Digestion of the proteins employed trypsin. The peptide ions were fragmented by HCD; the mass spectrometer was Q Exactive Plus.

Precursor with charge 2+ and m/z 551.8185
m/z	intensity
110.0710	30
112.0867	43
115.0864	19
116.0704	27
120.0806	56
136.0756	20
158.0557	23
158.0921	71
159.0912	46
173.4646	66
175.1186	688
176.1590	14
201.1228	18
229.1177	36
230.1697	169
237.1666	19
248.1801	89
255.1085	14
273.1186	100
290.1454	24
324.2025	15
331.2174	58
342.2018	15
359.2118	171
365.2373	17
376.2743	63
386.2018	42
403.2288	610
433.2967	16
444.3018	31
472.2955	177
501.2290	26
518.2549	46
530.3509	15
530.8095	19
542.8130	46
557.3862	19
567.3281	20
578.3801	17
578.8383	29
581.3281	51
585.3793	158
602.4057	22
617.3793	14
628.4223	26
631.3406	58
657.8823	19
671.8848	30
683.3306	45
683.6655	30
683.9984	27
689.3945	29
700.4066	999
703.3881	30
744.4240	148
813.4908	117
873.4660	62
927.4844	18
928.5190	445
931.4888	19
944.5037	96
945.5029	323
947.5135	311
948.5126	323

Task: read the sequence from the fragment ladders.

The precursor at m/z 551.8185 with charge 2+ has a neutral mass of 1101.622 Da.

y ions, from the C-terminus, starting at water plus a proton (19.018):
y1 175.1186: +156.1008 = R
y2 290.1454: +115.0268 = D
y3 403.2288: +113.0834 = L/I
y4 518.2549: +115.0261 = D
y5 631.3406: +113.0857 = L/I
y6 744.4240: +113.0834 = L/I
Beyond the last y ion, up to the whole peptide (MH+): 358.21 = E with the terminal +229.16

From the N-terminus, the b series, with one proton (1.007) as its origin:
b1 359.2118: +358.2045 = E with the terminal +229.16
b2 472.2955: +113.0837 = L/I
b3 585.3793: +113.0838 = L/I
b4 700.4066: +115.0273 = D
b5 813.4908: +113.0842 = L/I
b6 928.5190: +115.0282 = D
Difference between MH+ less water and the last b ion: 156.10 = R

With a calculated mass of 1101.623 Da, (+229.16)-ELLDLDR is the matched peptide. The ladders do not distinguish L from I.

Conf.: 99%
Matched peaks: 112.0867 immonium R-NH3, 158.0921 y1-NH3, 175.1186 y1, 201.1228 int LD-CO, 229.1177 int LD, 230.1697 whole tag, 273.1186 y2-NH3, 290.1454 y2, 331.2174 a1, 342.2018 int LLD, 359.2118 b1, 386.2018 y3-NH3, 403.2288 y3, 444.3018 a2, 472.2955 b2, 501.2290 y4-NH3, 518.2549 y4, 542.8130 precursor-H2O++, 557.3862 a3, 585.3793 b3, 631.3406 y5, 700.4066 b4, 744.4240 y6, 813.4908 b5, 928.5190 b6